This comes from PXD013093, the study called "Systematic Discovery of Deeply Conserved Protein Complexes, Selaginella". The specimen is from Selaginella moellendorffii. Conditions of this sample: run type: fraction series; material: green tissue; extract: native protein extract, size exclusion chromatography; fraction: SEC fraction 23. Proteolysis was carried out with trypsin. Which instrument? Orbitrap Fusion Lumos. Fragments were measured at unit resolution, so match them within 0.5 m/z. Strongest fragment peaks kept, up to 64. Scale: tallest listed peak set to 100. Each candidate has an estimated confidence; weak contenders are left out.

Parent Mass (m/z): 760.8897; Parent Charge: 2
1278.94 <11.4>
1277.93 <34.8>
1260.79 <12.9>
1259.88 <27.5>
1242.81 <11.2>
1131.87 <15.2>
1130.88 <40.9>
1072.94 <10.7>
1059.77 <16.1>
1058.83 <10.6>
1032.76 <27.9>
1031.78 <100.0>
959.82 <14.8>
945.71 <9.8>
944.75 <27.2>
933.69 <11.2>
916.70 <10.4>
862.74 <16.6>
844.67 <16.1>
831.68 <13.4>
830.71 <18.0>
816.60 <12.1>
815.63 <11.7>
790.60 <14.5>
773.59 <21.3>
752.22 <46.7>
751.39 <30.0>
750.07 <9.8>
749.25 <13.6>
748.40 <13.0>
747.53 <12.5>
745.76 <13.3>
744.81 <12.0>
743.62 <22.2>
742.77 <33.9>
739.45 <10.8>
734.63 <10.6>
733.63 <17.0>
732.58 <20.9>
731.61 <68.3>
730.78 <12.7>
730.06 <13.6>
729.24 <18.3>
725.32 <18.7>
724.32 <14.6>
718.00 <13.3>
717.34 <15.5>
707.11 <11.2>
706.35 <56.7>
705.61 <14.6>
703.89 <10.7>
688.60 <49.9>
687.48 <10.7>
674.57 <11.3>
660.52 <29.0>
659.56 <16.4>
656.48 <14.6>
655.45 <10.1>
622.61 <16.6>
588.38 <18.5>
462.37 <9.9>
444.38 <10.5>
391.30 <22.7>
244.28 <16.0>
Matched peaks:
m/z 444.38: y4
m/z 660.52: y6 +SE
m/z 731.61: y7 +A
m/z 830.71: y8 +V
m/z 944.75: y9 +N
m/z 1031.78: y10 +S
m/z 1130.88: y11 +V
m/z 1277.93: y12 +F
m/z 391.30: b3 +WGF
m/z 790.60: b7
m/z 674.57: b6-NH3
m/z 773.59: b7-NH3
m/z 844.67: b8-NH3
m/z 1059.77: b10-H2O
m/z 244.28: b2 or y2
m/z 1259.88: y12-H2O or b12-H2O
m/z 752.22: precursor-H2O 2+
m/z 732.58: y7 13C
m/z 945.71: y9 13C
m/z 1032.76: y10 13C
m/z 1131.87: y11 13C
m/z 1278.94: y12 13C
Peptide call: WGFVSNVASESIPK
Probability: 99%
PTMs: none
Elemental formula: C70H105N17O21
Theoretical neutral mass: 1519.7671 Da
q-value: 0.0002